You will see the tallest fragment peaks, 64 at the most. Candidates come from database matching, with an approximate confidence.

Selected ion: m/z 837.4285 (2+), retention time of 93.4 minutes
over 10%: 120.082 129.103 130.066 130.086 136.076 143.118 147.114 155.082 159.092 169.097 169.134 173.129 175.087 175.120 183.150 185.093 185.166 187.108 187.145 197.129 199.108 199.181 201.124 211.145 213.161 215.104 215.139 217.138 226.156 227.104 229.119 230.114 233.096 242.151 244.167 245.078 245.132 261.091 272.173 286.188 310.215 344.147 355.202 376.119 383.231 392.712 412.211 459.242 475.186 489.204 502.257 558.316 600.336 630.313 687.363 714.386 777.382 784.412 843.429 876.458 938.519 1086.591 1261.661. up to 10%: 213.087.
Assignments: [(1086.59, "y10"), (344.15, "b3"), (120.08, "immonium F"), (215.10, "b2"), (129.10, "y1-H2O"), (376.12, "int(DEM)"), (244.17, "y2"), (777.38, "y7"), (310.22, "int(PIV)"), (147.11, "y1"), (600.34, "y11²⁺"), (876.46, "y8"), (187.11, "a2"), (630.31, "y6"), (475.19, "b4"), (355.20, "y3-H2O"), (489.20, "int(DEML)"), (130.09, "y1-NH3"), (226.16, "y2-H2O"), (502.26, "y4")]
Proposed sequence: VDEMLPIVFGAEEPK (firm)
PTMs: none; Formula: C76H120N16O24S; Precursor mass error: +2.5 ppm; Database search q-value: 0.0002; Protein match: Lon protease (lon, Q1PXW3); Location: 789-803; Measured neutral mass: 1672.842 Da; Residues whose order the peaks leave open: V1-D2, P6-I7, G10-A11

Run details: Organisms in this study: Candidatus Kuenenia stuttgartensis and Candidatus Brocadia sapporoensis. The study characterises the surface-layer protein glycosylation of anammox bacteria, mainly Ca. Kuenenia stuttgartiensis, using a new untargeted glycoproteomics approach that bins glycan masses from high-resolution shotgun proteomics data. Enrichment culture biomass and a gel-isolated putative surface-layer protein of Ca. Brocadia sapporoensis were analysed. Proteins were digested with trypsin. The measurements used Q Exactive as the mass spectrometer and HCD for fragmentation.